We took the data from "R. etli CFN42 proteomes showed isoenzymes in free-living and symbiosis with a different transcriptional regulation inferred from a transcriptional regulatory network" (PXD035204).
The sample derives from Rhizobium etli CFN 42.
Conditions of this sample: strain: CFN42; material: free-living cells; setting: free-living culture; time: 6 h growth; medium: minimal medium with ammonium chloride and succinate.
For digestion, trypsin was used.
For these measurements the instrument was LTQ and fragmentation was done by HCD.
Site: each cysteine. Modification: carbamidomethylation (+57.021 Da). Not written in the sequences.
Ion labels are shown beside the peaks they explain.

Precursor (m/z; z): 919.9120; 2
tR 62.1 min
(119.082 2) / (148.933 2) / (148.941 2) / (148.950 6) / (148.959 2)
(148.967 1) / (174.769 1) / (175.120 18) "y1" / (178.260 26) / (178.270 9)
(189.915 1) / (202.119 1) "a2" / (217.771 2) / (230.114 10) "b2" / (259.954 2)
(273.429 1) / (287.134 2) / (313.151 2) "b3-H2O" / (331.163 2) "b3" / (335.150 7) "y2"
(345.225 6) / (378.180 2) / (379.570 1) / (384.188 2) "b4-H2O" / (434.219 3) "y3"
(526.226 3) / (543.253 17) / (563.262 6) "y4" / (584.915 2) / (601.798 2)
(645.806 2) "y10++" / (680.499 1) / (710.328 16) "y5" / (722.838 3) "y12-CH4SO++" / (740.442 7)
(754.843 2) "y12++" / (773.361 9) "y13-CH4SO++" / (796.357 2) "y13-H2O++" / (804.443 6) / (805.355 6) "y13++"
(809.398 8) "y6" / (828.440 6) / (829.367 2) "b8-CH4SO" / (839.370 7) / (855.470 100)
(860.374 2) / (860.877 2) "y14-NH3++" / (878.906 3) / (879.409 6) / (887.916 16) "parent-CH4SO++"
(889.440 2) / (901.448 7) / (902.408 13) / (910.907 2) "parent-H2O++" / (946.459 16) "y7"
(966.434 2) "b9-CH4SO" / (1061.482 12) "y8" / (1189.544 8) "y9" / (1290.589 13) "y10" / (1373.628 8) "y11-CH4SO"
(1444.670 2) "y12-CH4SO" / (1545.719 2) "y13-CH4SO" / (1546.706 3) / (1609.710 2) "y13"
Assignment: TQTAM[Oxidation]TQDHVFEVCR 0.99
PTMs: oxidation on M5; Elemental formula: C75H119N23O27S2; Precursor mass error: +0.4 ppm; Bonds covered: 12 of 14; Organism: Rhizobium etli; Stretches of unproven order: T1-Q2, A4-M5